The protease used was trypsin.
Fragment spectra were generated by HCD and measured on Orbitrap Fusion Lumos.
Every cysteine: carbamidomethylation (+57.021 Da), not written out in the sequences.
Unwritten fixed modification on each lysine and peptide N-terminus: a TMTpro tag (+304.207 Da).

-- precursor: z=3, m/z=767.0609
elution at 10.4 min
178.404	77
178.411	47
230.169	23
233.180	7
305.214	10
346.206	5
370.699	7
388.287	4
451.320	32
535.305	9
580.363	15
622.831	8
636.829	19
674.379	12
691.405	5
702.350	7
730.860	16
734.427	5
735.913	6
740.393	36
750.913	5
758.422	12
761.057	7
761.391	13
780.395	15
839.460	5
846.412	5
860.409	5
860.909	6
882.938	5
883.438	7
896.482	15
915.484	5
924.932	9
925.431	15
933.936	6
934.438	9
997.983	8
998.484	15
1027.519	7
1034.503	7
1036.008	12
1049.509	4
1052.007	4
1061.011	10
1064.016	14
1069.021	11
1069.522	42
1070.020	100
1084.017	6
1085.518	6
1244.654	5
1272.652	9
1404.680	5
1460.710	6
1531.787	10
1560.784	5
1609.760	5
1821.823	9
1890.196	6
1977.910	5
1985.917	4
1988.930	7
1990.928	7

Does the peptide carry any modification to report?
None.

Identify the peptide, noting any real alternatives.
TERPSGPGGEMGVCEK
Assignment confidence: 99%
Other possibilities: none

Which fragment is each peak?
740.39 is y_3, 451.32 is y_1, 636.83 is b_10^2, 730.86 is b_12^2, 896.48 is y_5, 580.36 is y_2, 780.40 is b_13^2, 925.43 is b_15^2 isotope, 761.39 is precursor-NH3^3, 674.38 is b_3-NH3, 305.21 is tag ion, 1272.65 is b_10, 535.31 is b_2, 924.93 is b_15^2, 1027.52 is y_6, 883.44 is y_14^2 isotope, 702.35 is b_11^2, 761.06 is precursor-H2O^3, 370.70 is y_3^2, 1460.71 is b_12, 860.91 is b_14^2 isotope, 839.46 is y_4, 691.41 is b_3, 882.94 is y_14^2, 860.41 is b_14^2, 346.21 is b_3^2, 915.48 is b_6-NH3, 1244.65 is a_10

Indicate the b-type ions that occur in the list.
b2, b3, b10, b11, b12, b13, b14 and b15.

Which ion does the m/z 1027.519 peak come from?
The annotation at m/z 1027.519 is y_6, which stands for the last 6 residues (MGVCEK), charge 1+.